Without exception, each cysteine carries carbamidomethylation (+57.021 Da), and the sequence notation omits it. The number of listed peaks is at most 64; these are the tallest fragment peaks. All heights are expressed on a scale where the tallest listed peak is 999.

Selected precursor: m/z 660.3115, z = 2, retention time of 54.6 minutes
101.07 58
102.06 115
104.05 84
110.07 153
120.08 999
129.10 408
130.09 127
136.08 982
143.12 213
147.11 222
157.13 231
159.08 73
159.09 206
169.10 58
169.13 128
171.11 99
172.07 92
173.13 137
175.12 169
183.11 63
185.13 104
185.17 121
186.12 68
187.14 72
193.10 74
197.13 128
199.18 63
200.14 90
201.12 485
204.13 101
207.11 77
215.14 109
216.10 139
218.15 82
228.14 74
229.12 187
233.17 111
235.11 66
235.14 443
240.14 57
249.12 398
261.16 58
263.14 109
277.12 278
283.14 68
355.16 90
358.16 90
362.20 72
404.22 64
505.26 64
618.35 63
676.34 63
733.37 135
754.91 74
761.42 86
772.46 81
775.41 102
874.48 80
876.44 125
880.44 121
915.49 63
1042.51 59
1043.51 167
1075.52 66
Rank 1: FEYFDLTAEGK
Confidence: 0.99
Theoretical neutral mass: 1318.6081 Da | Intensity explained: 44% | Order taken from the database: F1-E2, A8-E9
Explained peaks:
Imm-F: 120.08
Imm-Y: 136.08
y1-18: 129.10
a2: 249.12
b2: 277.12
y1: 147.11
y9: 1043.51
y7: 733.37
y1-17: 130.09
y8: 880.44
Imm-E: 102.06
y2: 204.13
y2-18: 186.12
y4: 404.22
y5: 505.26
y6: 618.35

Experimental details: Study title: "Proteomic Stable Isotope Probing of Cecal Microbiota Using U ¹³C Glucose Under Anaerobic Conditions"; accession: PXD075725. Experimental condition: organism: mouse cecal microbiota; treatment: 100% U-13C glucose labelling; medium: deoxygenated M9 medium with 0.3 g/L sodium thioglycolate; setting: anaerobic incubation. The peptides result from digestion with trypsin. The instrument in this experiment was Orbitrap Fusion Lumos; ions were fragmented by HCD.